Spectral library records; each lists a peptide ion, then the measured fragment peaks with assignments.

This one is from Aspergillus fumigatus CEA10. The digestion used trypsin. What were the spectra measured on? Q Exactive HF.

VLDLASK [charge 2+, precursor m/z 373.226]
129.102: 35 y1-18
130.087: 21 y1-17
138.091: 4
147.113: 36 y1
156.102: 9
157.132: 4
158.092: 4
159.076: 4 int. AS
175.119: 31
183.112: 18
185.165: 78 a2
185.182: 6
187.145: 22
198.123: 4
199.108: 14
199.180: 9
201.123: 100 y4-17(2+)
213.160: 10 b2
215.139: 6
216.134: 16 y2-18
217.368: 7
227.102: 6
229.118: 48 int. LD
234.145: 67 y2
243.080: 24
258.145: 6 y5-18(2+)
260.199: 4
269.124: 4
276.156: 5
285.010: 21
286.008: 6
287.007: 27
287.135: 5
287.172: 9 y3-18
288.204: 20
300.155: 24 int. DLA
304.161: 9
305.182: 40 y3
342.203: 15 int. LDL
355.070: 21
357.068: 14
417.246: 15
418.265: 25 y4
445.969: 3
515.280: 4 y5-18
517.311: 8
518.294: 39
528.277: 3
532.272: 6
533.295: 43 y5
646.378: 33 y6
Match probability: 99%

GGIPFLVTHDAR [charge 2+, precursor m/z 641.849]
120.081: 29 immonium F
129.066: 3
129.102: 14
130.065: 5
130.086: 5
133.086: 26
136.076: 41
147.113: 6
155.082: 2
158.092: 5 y1-17
159.091: 17
173.128: 2 int. VT-28
175.119: 22 y1
177.112: 7
185.165: 7 int. LV-28
187.144: 4
197.129: 3
200.140: 4 a3
201.122: 3 int. VT
202.081: 3
205.099: 2
210.124: 3 b3-18
212.102: 4
213.159: 3 int. LV
215.139: 3
217.134: 96 int. PF-28
226.119: 4
228.134: 8 b3
229.130: 4 y2-17
230.077: 5
230.114: 2
233.164: 7 int. FL-28
239.114: 5 int. TH
239.148: 3
242.149: 4
243.131: 4
245.129: 94 int. PF
246.156: 100 y2
249.160: 5
253.094: 4 int. HD
257.160: 4
258.111: 2
258.143: 3
261.090: 5
261.160: 7 int. FL
262.154: 6
272.172: 3
275.173: 3
283.143: 4
283.177: 3
287.147: 2
297.191: 4 a4
325.189: 2 b4
330.219: 3
331.175: 3
354.140: 6 int. THD
358.212: 45 int. IPF
359.170: 3
361.184: 11 y3
374.176: 3
388.258: 3
393.140: 3
406.223: 2 y7(2+)
409.226: 2
422.241: 3
429.285: 7
444.259: 4 a5
453.212: 4 int. VTHD
457.280: 5 int. PFLV
472.254: 5 b5
479.762: 3 y8(2+)
481.216: 5 y4-17
498.243: 18 y4
507.242: 5
517.292: 3
528.286: 6 y9(2+)
540.319: 2
557.344: 3
558.329: 3 int. PFLVT
566.287: 2
582.266: 5 y5-17
590.323: 6
599.289: 69 y5
648.337: 5
680.354: 3 y6-18
698.358: 75 y6
713.366: 2
753.383: 6
761.421: 3
793.436: 3 y7-18
810.414: 8
811.443: 74 y7
909.476: 2
958.512: 39 y8
996.520: 3
1038.535: 4 y9-17
1055.563: 50 y9
1143.576: 3
1243.665: 2
1258.600: 2
Match probability: 99%

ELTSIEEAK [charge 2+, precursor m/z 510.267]
126.273: 33
129.102: 53 y1-18
132.685: 36
147.113: 40 y1
160.900: 29
170.117: 32
173.129: 52
175.119: 46
197.129: 52
211.983: 32
215.139: 100 a2
216.865: 84
218.150: 74 y2
225.123: 34 b2-18
243.132: 33 b2
589.310: 45 y5
676.359: 42 y6
777.395: 40 y7
Match probability: 99%

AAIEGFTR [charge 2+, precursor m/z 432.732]
120.081: 21 immonium F
126.848: 5
129.102: 13
130.086: 7
133.086: 16
136.076: 16
142.123: 48
143.082: 25 b2
147.113: 12
157.134: 38
158.092: 8 y1-17
175.119: 27 y1
208.953: 14
210.950: 26
215.139: 20 int. IE-28
217.324: 14
241.129: 6
243.134: 14 int. IE
259.140: 20 y2-17
261.997: 6
276.165: 7 y2
303.084: 6
423.232: 8 y3
480.257: 95 y4
591.285: 13 y5-18
592.276: 7 y5-17
609.299: 100 y5
693.123: 6
696.351: 7
722.384: 35 y6
793.429: 7 y7
Match probability: 99%

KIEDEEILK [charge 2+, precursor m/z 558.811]
120.081: 10
129.066: 2
129.102: 100 y1-18
130.065: 4
130.086: 33 y1-17
136.076: 16
141.102: 3
141.259: 2
143.118: 4
147.113: 31 y1
152.143: 3
156.100: 3
158.093: 3
172.115: 3
173.092: 4
173.129: 4
175.119: 10
183.113: 3
185.127: 3
187.070: 3
197.128: 7
197.165: 20
199.182: 3
201.123: 28
204.822: 3
214.192: 4 a2
215.139: 11
216.139: 2
217.137: 4
218.199: 3
225.159: 3 b2-17
227.065: 3
229.117: 4
242.186: 6 b2
243.134: 6
244.166: 4
245.075: 5
257.158: 3
259.092: 7
260.197: 25 y2
303.122: 4
354.164: 3 int. EEI-18
356.109: 5 int. EDE-18
372.177: 4 int. EEI
373.282: 7 y3
374.119: 13 int. EDE
460.282: 6
485.154: 4
486.291: 4
487.203: 6 int. IEDE
502.319: 4 y4
503.162: 17 int. EDEE
561.335: 5
598.240: 4
611.279: 3
616.242: 13
631.371: 5 y5
701.338: 3
716.343: 3 a6
727.321: 4 b6-17
744.339: 9 b6
746.390: 4 y6
829.429: 5 a7
857.424: 10 b7
875.440: 22 y7
888.465: 5
955.758: 3
988.518: 11 y8
Match probability: 99%

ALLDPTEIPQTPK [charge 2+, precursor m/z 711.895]
120.081: 26
129.102: 11 y1-18
131.070: 15
133.086: 35
139.416: 10
157.133: 100 a2
171.149: 11
185.092: 10
185.129: 71 b2
229.118: 9 int. LD
244.166: 21 y2
298.214: 14 b3
327.166: 25 int. PQT
328.150: 15 int. PTE
442.241: 10
505.769: 11
556.257: 11
557.782: 10
570.323: 86 y5
613.361: 11
683.408: 11 y6
812.445: 12 y7
1010.545: 34 y9
1364.459: 10
Match probability: 99%